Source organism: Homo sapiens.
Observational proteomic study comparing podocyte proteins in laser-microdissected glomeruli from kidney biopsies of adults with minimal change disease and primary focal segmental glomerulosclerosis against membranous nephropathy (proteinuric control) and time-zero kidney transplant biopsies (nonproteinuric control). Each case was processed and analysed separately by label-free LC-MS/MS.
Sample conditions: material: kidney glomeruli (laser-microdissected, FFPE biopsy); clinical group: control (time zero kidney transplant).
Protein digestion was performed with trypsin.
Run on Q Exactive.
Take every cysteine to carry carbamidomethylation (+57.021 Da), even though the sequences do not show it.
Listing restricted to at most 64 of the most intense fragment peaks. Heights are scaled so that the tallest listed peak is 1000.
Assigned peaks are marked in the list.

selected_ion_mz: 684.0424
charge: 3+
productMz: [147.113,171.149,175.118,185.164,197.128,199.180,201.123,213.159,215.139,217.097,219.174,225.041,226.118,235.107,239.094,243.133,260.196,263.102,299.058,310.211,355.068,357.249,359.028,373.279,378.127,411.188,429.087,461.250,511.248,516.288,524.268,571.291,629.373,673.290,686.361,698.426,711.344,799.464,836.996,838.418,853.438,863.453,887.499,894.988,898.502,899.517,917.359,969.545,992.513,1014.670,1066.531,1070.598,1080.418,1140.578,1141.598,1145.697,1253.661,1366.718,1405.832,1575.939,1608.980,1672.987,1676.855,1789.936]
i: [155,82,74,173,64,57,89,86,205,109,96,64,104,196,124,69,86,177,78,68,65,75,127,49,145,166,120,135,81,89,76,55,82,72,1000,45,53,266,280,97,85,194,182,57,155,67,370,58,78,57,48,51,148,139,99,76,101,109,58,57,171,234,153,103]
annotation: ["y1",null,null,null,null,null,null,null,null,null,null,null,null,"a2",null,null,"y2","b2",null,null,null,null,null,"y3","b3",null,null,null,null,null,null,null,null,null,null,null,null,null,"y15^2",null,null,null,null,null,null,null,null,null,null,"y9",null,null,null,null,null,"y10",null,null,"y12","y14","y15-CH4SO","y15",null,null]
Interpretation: FDDPGLM[+15.9949]LMGFKPLVLLK
P(correct): 0.75
Alternative assignments: FDDPGLMLM[+15.9949]GFKPLVLLK, probability 0.20
The doubt is over which residue is modified.
Protein: X-ray repair cross-complementing protein 6 (XRCC6, P12956); Position in protein: 340-357; Species: Homo sapiens; Observed mass: 2049.105 Da